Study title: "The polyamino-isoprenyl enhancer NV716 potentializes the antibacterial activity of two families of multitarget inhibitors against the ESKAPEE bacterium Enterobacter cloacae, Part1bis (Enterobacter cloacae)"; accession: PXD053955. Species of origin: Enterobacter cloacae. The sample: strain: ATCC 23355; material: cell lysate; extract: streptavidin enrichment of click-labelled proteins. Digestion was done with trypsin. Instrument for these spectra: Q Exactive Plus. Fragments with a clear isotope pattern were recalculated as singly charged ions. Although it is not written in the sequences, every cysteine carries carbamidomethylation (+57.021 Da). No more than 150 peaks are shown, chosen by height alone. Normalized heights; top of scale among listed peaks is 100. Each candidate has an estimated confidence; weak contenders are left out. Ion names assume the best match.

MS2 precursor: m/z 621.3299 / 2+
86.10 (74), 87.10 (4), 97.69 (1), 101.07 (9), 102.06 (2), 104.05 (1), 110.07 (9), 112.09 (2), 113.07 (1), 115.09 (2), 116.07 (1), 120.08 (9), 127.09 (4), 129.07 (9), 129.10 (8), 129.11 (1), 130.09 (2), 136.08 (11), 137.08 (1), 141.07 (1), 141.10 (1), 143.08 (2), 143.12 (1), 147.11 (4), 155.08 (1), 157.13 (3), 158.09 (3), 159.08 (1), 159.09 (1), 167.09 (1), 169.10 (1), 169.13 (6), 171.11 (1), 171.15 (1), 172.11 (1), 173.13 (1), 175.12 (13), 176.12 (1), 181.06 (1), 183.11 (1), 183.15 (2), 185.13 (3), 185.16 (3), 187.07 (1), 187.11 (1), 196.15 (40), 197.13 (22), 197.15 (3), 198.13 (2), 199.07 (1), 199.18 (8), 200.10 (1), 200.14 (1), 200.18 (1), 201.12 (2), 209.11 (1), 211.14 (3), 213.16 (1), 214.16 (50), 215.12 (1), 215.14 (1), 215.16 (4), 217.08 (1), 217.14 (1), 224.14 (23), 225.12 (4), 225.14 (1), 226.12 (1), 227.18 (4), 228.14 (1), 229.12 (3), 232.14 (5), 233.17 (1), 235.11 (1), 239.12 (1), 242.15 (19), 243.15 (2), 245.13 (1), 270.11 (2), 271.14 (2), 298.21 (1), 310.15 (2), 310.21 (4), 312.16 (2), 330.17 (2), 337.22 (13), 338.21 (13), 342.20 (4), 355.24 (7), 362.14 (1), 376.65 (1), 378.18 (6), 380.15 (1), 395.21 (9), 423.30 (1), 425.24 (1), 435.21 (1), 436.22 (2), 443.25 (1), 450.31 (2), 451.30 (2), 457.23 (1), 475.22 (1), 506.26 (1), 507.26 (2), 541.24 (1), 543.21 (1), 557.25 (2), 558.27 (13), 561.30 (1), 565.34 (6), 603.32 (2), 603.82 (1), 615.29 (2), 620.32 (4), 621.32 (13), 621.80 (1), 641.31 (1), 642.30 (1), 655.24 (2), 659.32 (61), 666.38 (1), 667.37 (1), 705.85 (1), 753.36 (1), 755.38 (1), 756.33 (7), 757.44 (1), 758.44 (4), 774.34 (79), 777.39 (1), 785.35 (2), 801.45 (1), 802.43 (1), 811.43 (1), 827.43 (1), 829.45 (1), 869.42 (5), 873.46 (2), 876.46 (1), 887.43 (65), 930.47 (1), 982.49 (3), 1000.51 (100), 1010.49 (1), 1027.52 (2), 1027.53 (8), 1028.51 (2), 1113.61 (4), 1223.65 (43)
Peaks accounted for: [(175.12, "y1 +R"), (232.14, "y2 +G"), (395.21, "y3 +Y"), (558.27, "y4 +Y"), (659.32, "y5 +T"), (774.34, "y6 +D"), (887.43, "y7 +L"), (1000.51, "y8 +L"), (1113.61, "y9 +I"), (242.15, "b2 +QI"), (355.24, "b3 +L"), (158.09, "y1-NH3"), (215.12, "y2-NH3"), (378.18, "y3-NH3"), (541.24, "y4-NH3"), (641.31, "y5-H2O"), (642.30, "y5-NH3"), (756.33, "y6-H2O"), (869.42, "y7-H2O"), (435.21, "y7-H2O(2+)"), (224.14, "b2-H2O"), (225.12, "b2-NH3"), (337.22, "b3-H2O"), (338.21, "b3-NH3"), (450.31, "b4-H2O"), (565.34, "b5-H2O"), (666.38, "b6-H2O"), (667.37, "b6-NH3"), (829.45, "b7-H2O"), (101.07, "a1"), (214.16, "a2"), (199.07, "internal DT-H2O"), (199.18, "internal IL-CO"), (201.12, "internal LD-CO"), (217.08, "internal DT"), (227.18, "internal IL"), (229.12, "internal LD"), (330.17, "internal LDT"), (342.20, "internal LLD"), (362.14, "internal DTY-H2O"), (380.15, "internal DTY"), (443.25, "internal LLDT"), (543.21, "internal DTYY"), (86.10, "immonium L/I"), (112.09, "immonium R-NH3"), (129.11, "immonium R"), (136.08, "immonium Y"), (87.10, "immonium L/I iso1"), (137.08, "immonium Y iso1"), (176.12, "y1 iso1"), (200.18, "internal IL-CO iso1"), (215.16, "a2 iso1"), (225.14, "b2-H2O iso1"), (243.15, "b2 iso1")]
Candidate peptides:
1) QILLDTYYGR - 99%
Modifications: none; Mass error: +0.0 ppm; Cleavages seen: 9 of 9; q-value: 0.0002; Precursor neutral mass: 1240.645 Da; Residues the ladder does not order: none